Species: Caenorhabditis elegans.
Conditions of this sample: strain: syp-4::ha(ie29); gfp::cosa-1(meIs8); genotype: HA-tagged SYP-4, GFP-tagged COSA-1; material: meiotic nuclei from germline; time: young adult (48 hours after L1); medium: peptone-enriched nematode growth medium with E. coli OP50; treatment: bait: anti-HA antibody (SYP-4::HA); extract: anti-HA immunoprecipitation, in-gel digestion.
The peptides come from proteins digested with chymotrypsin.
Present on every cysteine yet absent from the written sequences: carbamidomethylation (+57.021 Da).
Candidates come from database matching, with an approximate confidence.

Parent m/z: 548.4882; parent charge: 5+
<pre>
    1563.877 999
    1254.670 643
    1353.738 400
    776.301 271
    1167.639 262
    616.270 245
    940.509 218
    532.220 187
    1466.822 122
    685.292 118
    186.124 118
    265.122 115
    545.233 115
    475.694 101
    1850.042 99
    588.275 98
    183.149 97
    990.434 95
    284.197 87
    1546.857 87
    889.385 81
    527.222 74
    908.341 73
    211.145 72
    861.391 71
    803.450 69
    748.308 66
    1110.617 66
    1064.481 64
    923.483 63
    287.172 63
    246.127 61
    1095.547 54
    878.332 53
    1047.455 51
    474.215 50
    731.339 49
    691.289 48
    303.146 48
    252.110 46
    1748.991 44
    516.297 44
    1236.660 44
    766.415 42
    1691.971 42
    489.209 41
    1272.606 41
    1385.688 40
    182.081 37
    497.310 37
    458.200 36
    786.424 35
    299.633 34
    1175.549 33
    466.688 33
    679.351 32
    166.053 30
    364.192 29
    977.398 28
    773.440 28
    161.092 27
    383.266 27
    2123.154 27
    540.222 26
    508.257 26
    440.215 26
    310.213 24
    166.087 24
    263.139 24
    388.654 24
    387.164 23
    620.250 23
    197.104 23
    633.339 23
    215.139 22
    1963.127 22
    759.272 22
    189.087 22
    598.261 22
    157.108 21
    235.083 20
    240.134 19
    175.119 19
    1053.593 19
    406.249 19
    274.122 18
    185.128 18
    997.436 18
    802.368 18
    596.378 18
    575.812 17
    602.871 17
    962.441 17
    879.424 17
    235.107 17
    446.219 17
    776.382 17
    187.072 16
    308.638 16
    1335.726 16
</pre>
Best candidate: DRDASACITGKPIVSGGIHGRVSATGR
P(correct): 0.98
Other possibilities: n/a
Modifications: only the fixed ones; Calculated mass: 2737.4042 Da; Precursor error: +0.2 ppm; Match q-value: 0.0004; Taxon: Caenorhabditis elegans; Neutral mass: 2737.405 Da; Peptide ends: one end was not made by the enzyme; Stretches of unproven order: D1-D3, G20-G26
Marked peaks: 175.119 y1, 803.450 y8, 940.509 y9, 1053.593 y10, 1110.617 y11, 1167.639 y12, 1254.670 y13, 1353.738 y14, 1466.822 y15, 1563.877 y16, 1691.971 y17, 1748.991 y18, 1850.042 y19, 1963.127 y20, 2123.154 y21, 387.164 b3, 458.200 b4, 545.233 b5, 616.270 b6, 308.638 b6^2, 776.301 b7, 388.654 b7^2, 889.385 b8, 990.434 b9, 1047.455 b10, 1175.549 b11, 588.275 b11^2, 1272.606 b12, 1385.688 b13, 157.108 y1-H2O, 786.424 y8-NH3, 923.483 y9-NH3, 575.812 y12-NH3^2, 1236.660 y13-H2O, 1335.726 y14-H2O, 1546.857 y16-NH3, 773.440 y16-H2O^2, 527.222 b5-H2O, 598.261 b6-H2O, 299.633 b6-H2O^2, 759.272 b7-NH3, 748.308 a7, 861.391 a8, 962.441 a9, 183.149 internal PI-CO, 186.124 internal GK, 187.072 internal DA, 211.145 internal PI, 215.139 internal IT, 246.127 internal CI-CO, 274.122 internal CI, 287.172 internal TGK, 310.213 internal PIV